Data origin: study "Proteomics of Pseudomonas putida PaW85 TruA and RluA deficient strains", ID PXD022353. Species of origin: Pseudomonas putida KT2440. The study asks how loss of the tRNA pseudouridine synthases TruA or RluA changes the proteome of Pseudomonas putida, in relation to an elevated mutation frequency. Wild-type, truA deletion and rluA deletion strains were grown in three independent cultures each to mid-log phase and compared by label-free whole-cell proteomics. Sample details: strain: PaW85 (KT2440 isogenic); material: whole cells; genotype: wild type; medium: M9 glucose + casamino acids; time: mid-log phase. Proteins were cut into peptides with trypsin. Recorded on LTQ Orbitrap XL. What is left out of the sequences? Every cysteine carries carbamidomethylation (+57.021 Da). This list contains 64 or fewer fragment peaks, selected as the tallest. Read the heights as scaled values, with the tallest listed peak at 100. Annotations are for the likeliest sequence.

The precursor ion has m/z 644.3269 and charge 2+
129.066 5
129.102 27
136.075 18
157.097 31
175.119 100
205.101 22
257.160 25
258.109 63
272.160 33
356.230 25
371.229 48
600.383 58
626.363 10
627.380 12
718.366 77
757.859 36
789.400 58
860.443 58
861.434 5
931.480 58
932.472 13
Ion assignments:
* 175.119 = y1
* 718.366 = y8
* 258.109 = b3
* 931.480 = y11
* 860.443 = y10
* 789.400 = y9
* 157.097 = int. VG
* 129.102 = int. VG-CO
* 129.066 = b2
Ranked matches: {"AGEVAAAGAAVGGMR": 0.99}
PTMs: none | Calculated monoisotopic mass: 1286.6401 Da | Backbone bonds with an ion: 7 of 14 | Protein match: Uncharacterized protein (PP_2575, Q88JS3) | Observed mass: 1286.639 Da | Order not shown by the fragments: A1-G2, G8-M14